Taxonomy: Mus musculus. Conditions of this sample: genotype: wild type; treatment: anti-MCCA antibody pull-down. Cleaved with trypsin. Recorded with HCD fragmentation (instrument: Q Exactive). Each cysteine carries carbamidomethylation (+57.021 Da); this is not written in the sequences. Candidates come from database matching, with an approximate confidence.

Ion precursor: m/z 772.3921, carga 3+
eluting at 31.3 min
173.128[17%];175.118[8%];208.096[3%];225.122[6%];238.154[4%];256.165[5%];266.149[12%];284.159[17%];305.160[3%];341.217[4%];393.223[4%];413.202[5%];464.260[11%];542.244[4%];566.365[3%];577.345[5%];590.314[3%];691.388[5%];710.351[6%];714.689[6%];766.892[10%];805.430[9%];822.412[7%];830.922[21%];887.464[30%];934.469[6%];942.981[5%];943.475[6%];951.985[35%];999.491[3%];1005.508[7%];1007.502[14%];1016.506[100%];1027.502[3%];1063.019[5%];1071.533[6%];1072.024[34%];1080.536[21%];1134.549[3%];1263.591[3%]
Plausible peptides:
* [Acetyl]-LQEEIQLREEAENNLAAFR, probability 85%
Modified residues: acetylation on the N-terminus
Calculated mass: 2314.1553 Da
Matched intensity: 88%
Bond coverage: 17 of 18
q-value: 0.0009
Protein's organism: Mus musculus
Observed mass: 2314.154 Da
Assigned peaks:
y1 175.118
a2 256.165
b2-H2O 266.149
b2 284.159
y2-NH3 305.160
y3 393.223
b3 413.202
y4 464.260
b4 542.244
y5 577.345
y6 691.388
y12++ 710.351
y13++ 766.892
y7 805.430
y14-NH3++ 822.412
y14++ 830.922
y15++ 887.464
y8 934.469
y16-H2O++ 942.981
y16-NH3++ 943.475
y16++ 951.985
y9 1005.508
y17-H2O++ 1007.502
y17++ 1016.506
y18-H2O++ 1071.533
y18-NH3++ 1072.024
y18++ 1080.536
y10 1134.549
y11 1263.591